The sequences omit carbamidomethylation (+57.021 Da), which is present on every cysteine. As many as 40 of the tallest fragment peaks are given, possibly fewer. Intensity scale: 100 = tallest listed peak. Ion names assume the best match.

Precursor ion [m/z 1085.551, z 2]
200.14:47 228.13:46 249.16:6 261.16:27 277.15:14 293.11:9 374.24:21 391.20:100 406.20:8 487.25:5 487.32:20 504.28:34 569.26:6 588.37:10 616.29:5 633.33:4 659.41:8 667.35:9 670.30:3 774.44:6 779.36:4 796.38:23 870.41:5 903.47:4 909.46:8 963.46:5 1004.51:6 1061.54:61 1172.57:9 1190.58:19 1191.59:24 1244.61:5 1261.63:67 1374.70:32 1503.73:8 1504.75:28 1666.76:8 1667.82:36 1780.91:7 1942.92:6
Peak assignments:
| m/z | ion |
|---|---|
| 261.16 | y(2) |
| 374.24 | y(3) |
| 487.32 | y(4) |
| 588.37 | y(5) |
| 659.41 | y(6) |
| 774.44 | y(7) |
| 903.47 | y(8) |
| 1004.51 | y(9) |
| 1061.54 | y(10) |
| 1190.58 | y(11) |
| 1261.63 | y(12) |
| 1374.70 | y(13) |
| 1503.73 | y(14) |
| 228.13 | b(2) |
| 391.20 | b(3) |
| 504.28 | b(4) |
| 667.35 | b(5) |
| 796.38 | b(6) |
| 909.46 | b(7) |
| 1172.57 | y(11)-18 |
| 1244.61 | y(12)-17 |
| 487.25 | b(4)-17 |
| 779.36 | b(6)-17 |
| 963.46 | b(8)-17 |
| 1666.76 | b(15)-17 |
| 200.14 | a(2) |
| 249.16 | int IY-28 |
| 277.15 | int IY |
| 293.11 | int YE |
| 406.20 | int LYE |
| 569.26 | int YLYE |
| 1191.59 | y(11) isotope |
Potential peptides:
* NIYLYEIAEGTEDATLLNK - high
Mods: none; Elemental formula: C97H152N22O34; Explained intensity: 87%; Cleavages seen: 16 of 18; Measured neutral mass: 2169.087 Da

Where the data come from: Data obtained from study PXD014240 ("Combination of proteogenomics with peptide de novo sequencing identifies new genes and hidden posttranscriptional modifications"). The origin of the sample is Sordaria macrospora. Sample details: strain: R19027 (wild type); genotype: wild type; genome: PRJNA391581; material: mycelium; time: 7 days; medium: BMM liquid medium; method: trypsin digestion, pH 8. The digest was prepared with trypsin.